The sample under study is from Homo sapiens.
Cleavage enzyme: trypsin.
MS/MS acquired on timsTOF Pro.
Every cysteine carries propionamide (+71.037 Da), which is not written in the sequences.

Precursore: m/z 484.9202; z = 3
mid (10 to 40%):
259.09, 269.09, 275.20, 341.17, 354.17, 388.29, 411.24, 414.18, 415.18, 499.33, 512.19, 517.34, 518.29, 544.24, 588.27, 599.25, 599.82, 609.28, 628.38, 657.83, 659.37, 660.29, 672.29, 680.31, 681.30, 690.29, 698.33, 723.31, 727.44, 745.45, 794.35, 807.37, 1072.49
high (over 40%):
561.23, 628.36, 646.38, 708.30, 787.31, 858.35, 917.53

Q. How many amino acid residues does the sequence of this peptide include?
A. Length: 11 residues.

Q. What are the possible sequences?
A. CKEEFVEEIKK (99%)

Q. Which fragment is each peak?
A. [(259.09, "int EE"), (275.20, "y2"), (388.29, "y3"), (414.18, "b3-18"), (499.33, "y4-18"), (517.34, "y4"), (561.23, "b4"), (628.36, "y5-18"), (646.38, "y5"), (680.31, "a5"), (690.29, "b5-18"), (708.30, "b5"), (727.44, "y6-18"), (745.45, "y6"), (807.37, "b6")]

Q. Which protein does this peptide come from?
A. Zinc finger MYND domain-containing protein 11 (ZMYND11, Q15326), residues 535 to 545.